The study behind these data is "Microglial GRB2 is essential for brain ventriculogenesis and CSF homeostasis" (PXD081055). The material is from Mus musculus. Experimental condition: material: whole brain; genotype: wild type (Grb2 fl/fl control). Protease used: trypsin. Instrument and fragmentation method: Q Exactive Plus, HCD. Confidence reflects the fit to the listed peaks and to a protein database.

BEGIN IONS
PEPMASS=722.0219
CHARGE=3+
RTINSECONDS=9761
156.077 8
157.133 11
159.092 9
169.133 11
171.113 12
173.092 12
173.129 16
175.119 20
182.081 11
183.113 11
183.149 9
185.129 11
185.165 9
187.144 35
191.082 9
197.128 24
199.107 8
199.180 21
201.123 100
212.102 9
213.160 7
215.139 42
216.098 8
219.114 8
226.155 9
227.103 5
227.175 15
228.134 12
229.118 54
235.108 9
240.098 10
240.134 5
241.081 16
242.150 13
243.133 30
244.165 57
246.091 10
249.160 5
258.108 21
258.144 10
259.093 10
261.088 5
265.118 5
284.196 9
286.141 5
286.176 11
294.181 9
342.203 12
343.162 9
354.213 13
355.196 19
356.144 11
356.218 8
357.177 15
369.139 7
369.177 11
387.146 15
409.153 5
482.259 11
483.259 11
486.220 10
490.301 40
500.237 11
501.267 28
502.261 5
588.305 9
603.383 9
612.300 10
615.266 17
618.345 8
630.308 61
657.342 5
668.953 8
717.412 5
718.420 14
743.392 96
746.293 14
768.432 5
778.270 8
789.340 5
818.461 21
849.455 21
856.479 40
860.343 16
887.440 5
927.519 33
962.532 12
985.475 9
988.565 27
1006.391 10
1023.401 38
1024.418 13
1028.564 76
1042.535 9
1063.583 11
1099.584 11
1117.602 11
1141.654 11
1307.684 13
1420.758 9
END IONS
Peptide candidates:
- DLQEEMNYITAIIEEQPK, probability 0.99
Mods: none; Precursor error: +1.5 ppm; Share of listed intensity explained: 64%; Bond coverage: 14 of 17; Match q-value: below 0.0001; Observed mass: 2163.044 Da; Order taken from the database: D1-L2, E15-Q16, P17-K18
Labelled peaks: a2 = 201.123, y6 = 743.392, y9 = 1028.564, y5 = 630.308, y2 = 244.165, b2 = 229.118, internal IT = 215.139, y7 = 856.479, b8 = 1023.401, internal IT-CO = 187.144, y8 = 927.519, internal IE = 243.133, y4 = 501.267, internal IT-H2O = 197.128, internal QE = 258.108, internal II-CO = 199.180, y3-NH3 = 355.196, b5 = 615.266, b7 = 860.343, internal EE-H2O = 241.081, internal II = 227.175, b3 = 357.177, b6 = 746.293, y3-H2O = 354.213, internal LQ = 242.150, internal TA = 173.092, internal AI-CO = 157.133, internal AI = 185.129, y4-H2O = 483.259, y10 = 1141.654, internal ITA = 286.176, internal LQEE = 500.237, b4 = 486.220, y5-H2O = 612.300, b8-NH3 = 1006.391, internal EE = 259.093, internal MN = 246.091, internal QE-H2O = 240.098, y2-H2O = 226.155, internal IIE = 356.218, internal MNY = 409.153, internal EM = 261.088